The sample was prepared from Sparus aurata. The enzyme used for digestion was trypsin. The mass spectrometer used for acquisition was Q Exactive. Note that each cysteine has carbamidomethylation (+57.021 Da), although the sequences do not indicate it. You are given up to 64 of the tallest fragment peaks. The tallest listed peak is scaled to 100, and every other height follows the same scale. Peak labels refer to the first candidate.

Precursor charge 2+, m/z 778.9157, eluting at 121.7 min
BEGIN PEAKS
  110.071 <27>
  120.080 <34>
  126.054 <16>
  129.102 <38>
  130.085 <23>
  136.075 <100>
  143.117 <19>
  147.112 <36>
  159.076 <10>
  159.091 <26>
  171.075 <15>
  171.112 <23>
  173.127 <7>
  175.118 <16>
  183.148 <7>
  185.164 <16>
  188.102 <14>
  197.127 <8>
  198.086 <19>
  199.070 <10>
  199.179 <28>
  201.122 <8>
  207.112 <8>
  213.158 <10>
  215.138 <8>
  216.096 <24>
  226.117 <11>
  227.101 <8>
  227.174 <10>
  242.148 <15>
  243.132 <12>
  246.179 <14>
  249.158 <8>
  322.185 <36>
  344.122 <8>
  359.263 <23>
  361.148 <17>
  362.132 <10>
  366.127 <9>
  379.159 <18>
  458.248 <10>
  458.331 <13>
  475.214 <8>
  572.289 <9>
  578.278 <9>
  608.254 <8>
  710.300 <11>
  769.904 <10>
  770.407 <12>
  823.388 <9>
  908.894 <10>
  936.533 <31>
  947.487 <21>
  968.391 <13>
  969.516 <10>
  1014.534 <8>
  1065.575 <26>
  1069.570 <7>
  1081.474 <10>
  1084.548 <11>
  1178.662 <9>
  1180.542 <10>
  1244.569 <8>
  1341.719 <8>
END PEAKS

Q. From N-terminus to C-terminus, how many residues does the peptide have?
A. Number of residues: 13.

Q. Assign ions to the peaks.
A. {"y1-H2O": 129.102, "y1-NH3": 130.085, "imm. Y": 136.075, "y1": 147.112, "internal IV-CO": 185.164, "a2": 188.102, "b2-H2O": 198.086, "b2-NH3": 199.070, "internal IV": 213.158, "internal LE-CO": 215.138, "b2": 216.096, "internal LE": 243.132, "y2": 246.179, "y3": 359.263, "b3-H2O": 361.148, "b3-NH3": 362.132, "internal SYD": 366.127, "b3": 379.159, "y4": 458.331, "b4-NH3": 475.214, "prec-H2O++": 769.904, "prec-H2O++ isotope": 770.407, "y8": 936.533, "b8-H2O": 968.391, "y9": 1065.575, "b9-H2O": 1081.474, "y10": 1178.662, "b10-H2O": 1180.542, "y11": 1341.719}

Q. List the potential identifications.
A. {"QSYLESYDIVLVK": "99%"}
Likely interfering peptide: AGWCDGLQVNPWR, 2+, precursor 779.86. Ions: y1 175.118, y3 458.248, y4 572.289, y8 969.516, y9 1084.548, y10 1244.569